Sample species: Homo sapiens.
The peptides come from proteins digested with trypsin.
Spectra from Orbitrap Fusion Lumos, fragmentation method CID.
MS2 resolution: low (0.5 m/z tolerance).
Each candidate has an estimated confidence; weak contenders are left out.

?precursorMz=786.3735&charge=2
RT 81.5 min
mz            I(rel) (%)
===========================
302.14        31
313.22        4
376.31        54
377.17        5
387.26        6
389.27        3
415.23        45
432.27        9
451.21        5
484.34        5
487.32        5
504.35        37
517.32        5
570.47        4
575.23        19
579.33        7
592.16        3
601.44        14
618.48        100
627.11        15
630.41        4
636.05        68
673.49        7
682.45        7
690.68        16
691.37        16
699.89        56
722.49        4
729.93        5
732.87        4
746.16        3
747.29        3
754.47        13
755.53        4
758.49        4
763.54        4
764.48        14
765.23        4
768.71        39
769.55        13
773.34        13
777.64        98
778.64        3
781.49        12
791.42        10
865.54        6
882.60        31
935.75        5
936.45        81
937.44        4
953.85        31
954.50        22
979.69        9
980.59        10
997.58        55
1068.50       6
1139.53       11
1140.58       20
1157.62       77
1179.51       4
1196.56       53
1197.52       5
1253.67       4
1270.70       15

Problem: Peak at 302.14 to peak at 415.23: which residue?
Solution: A difference of 113.09 is observed; it matches leucine or isoleucine (L/I), residue mass 113.08.

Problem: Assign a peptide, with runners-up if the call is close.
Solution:
#1 [+42.0106]-MQIC[+57.0215]DTYNQK[+229.1629] 99%

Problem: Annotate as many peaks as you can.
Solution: 376.31 is y(1), 504.35 is y(2), 618.48 is y(3), 781.49 is y(4), 882.60 is y(5), 997.58 is y(6), 1157.62 is y(7), 579.33 is y(7)++, 1270.70 is y(8), 636.05 is y(8)++, 699.89 is y(9)++, 302.14 is b(2), 415.23 is b(3), 575.23 is b(4), 791.42 is b(6), 954.50 is b(7), 1068.50 is b(8), 1196.56 is b(9), 487.32 is y(2)-NH3, 601.44 is y(3)-NH3, 763.54 is y(4)-H2O, 764.48 is y(4)-NH3, 865.54 is y(5)-NH3, 980.59 is y(6)-NH3, 1139.53 is y(7)-H2O, 1140.58 is y(7)-NH3, 1253.67 is y(8)-NH3, 627.11 is y(8)-H2O++, 773.34 is b(6)-H2O, 936.45 is b(7)-H2O, 1179.51 is b(9)-NH3, 387.26 is a(3), 777.64 is precursor-H2O++, 377.17 is y(1) isotope, 1197.52 is b(9) isotope

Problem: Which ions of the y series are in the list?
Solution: y1, y2, y3, y4, y5, y6, y7, y8 and y9.

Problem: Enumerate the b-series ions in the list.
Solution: b2, b3, b4, b6, b7, b8 and b9.

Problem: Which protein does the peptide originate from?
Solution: Mid1-interacting protein 1 (MID1IP1, Q9NPA3), residues 2 to 11.